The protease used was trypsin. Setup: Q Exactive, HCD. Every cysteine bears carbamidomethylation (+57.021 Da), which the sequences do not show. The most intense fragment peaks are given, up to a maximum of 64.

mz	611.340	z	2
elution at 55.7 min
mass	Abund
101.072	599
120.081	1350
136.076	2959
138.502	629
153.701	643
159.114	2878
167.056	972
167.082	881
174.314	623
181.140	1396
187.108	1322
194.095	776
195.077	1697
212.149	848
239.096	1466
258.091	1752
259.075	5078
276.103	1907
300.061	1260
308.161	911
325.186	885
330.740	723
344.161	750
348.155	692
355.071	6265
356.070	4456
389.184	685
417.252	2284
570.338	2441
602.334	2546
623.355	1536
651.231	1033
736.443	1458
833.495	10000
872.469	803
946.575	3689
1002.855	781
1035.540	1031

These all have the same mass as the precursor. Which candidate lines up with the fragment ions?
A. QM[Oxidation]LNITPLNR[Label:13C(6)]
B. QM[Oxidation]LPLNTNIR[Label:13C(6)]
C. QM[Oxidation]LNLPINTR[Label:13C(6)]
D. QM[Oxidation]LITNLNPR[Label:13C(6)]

It is B, QM[Oxidation]LPLNTNIR[Label:13C(6)]. Matches (b and y ions) = 6 for A, 8 for B, 6 for C and 6 for D.

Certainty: 99%
Fragment ions:
181.140	y1
623.355	y5
736.443	y6
833.495	y7
417.252	y7 2+
946.575	y8
276.103	b2
389.184	b3
258.091	b2-H2O
259.075	b2-NH3
325.186	b3-CH4SO
101.072	a1
602.334	precursor-H2O 2+